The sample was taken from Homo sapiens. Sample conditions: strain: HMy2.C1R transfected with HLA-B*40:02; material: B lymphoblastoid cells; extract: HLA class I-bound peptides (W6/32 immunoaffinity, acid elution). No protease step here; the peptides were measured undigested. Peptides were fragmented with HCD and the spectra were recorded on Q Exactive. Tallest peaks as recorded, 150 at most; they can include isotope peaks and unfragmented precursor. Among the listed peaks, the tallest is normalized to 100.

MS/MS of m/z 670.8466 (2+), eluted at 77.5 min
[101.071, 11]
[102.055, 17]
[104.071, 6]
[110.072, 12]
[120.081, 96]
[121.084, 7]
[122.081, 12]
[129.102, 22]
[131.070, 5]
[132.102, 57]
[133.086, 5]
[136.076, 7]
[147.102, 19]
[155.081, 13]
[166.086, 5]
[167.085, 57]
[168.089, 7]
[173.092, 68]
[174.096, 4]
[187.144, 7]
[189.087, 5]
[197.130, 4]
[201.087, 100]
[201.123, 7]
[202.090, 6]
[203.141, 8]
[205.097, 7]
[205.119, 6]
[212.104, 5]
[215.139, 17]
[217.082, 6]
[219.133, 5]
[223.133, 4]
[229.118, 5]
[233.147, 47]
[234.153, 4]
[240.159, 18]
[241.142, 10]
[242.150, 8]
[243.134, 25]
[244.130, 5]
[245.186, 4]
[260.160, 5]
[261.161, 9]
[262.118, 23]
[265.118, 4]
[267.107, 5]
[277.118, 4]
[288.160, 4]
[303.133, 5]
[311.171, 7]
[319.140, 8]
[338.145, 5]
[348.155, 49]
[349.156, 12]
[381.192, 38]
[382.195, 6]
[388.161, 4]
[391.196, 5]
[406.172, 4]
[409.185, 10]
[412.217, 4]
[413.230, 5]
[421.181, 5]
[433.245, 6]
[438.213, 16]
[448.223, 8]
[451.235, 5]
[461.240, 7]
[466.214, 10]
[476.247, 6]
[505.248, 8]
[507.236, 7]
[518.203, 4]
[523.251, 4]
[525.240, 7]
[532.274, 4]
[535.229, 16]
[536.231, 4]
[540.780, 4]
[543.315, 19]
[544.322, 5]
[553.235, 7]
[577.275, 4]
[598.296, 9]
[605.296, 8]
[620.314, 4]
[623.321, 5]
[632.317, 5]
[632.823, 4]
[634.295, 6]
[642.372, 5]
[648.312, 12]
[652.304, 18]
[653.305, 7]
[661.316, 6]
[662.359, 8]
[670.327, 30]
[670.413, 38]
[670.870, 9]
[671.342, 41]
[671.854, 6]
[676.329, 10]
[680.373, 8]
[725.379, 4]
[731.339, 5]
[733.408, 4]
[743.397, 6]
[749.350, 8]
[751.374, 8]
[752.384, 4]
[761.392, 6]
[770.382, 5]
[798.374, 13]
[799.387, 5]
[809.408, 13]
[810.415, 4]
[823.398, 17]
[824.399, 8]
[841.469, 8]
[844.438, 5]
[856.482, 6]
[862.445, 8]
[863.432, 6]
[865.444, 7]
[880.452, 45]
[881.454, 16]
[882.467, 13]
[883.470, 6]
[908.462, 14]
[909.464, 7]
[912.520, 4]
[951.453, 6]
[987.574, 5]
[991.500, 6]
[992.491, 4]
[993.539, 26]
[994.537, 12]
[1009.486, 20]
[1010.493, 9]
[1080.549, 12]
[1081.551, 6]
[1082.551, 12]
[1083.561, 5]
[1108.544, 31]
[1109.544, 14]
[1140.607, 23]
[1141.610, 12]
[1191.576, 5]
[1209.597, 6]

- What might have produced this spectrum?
  AEFLAEHPNVTL [99%]

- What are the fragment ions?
  b2	201.087
F immonium	120.081
a2	173.092
y1	132.102
b3	348.155
y2	233.147
y8	880.452
b10	1108.544
y9	993.539
y10	1140.607
b9	1009.486
y5	543.315
E immonium	102.055
y2-18	215.139
y8 iso1	881.454
b10 iso1	1109.544
b7	798.374
y7	809.408
y10 iso1	1141.610
a10	1080.549
H immonium	110.072
y9 iso1	994.537
b3 iso1	349.156
b9 iso1	1010.493
int FL	261.161
y6	680.373
y6-18	662.359
y8-18	862.445
b11^2	605.296
b8^2	448.223
b4	461.240
int VT	201.123
int PNV	311.171
F immonium iso1	121.084
b11	1209.597
y8-17	863.432
b2 iso1	202.090
a10 iso1	1081.551
a4	433.245
b6	661.316
int AEH	338.145
b11-18	1191.576
int EH	267.107
a7	770.382
y5 iso1	544.322
int PN	212.104
int PNVT	412.217
int EF	277.118
b5	532.274
y2 iso1	234.153
a2 iso1	174.096
y7 iso1	810.415

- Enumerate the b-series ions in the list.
  b2, b3, b4, b5, b6, b7, b8, b9, b10 and b11.

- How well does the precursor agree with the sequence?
  The error is +1.1 ppm relative to the theoretical m/z of 670.8459.

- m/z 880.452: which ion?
  m/z 880.452 is labelled y8, which refers to the last 8 residues (AEHPNVTL), charge 1+.